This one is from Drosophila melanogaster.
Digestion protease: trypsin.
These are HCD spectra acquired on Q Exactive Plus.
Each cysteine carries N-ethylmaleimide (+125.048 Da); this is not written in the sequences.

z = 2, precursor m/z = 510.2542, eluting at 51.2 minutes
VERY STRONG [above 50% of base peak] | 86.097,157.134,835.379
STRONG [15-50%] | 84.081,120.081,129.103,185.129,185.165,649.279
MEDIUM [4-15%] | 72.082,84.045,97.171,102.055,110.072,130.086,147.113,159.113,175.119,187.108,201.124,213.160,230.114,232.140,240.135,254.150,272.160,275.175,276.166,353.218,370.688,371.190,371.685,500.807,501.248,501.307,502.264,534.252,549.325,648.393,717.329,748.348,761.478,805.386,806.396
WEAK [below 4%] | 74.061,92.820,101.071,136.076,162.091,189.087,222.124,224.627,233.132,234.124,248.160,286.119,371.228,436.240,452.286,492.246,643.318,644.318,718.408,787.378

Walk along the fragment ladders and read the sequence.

A neutral mass of 1018.494 Da follows from the precursor at m/z 510.2542 with charge 2+.

y ladder from the C-terminus, baseline water + proton = 19.018:
y1 175.119: +156.101 = R
y2 276.166: +101.047 = T
y4 534.252: +258.086 = tentatively E + E
y5 649.279: +115.027 = D
y6 748.348: +99.069 = V
y7 835.379: +87.031 = S
Difference between MH+ and the last y ion: 184.12 = a mass that would fit A + L/I

b ions read from the N-terminal end; the starting point is a proton (1.007):
b2 185.129: +184.122 = a mass that would fit A + L/I
b3 272.160: +87.031 = S
b4 371.228: +99.068 = V

The steps fix <gap 184.122>SVD<gap 258.086>TR, where a mass stands for residues that they leave open.

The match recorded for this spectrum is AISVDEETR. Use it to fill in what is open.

The gap of 184.122 is AI, calculated 184.121.
The gap of 258.086 is EE, calculated 258.085.
Whole peptide: calculated 1018.493 Da, measured 1018.494.

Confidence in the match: firm, 99%
Peak assignments: 72.08 (immonium V) | 74.06 (immonium T) | 84.05 (immonium E-H2O) | 86.10 (immonium L/I) | 102.06 (immonium E) | 157.13 (a2) | 159.11 (int(SV-CO)) | 175.12 (y1) | 185.13 (b2) | 187.11 (int(SV)) | 201.12 (int(IS)) | 254.15 (b3-H2O) | 272.16 (b3) | 276.17 (y2) | 353.22 (b4-H2O) | 371.23 (b4) | 501.25 (p-H2O 2+) | 534.25 (y4) | 649.28 (y5) | 748.35 (y6) | 835.38 (y7)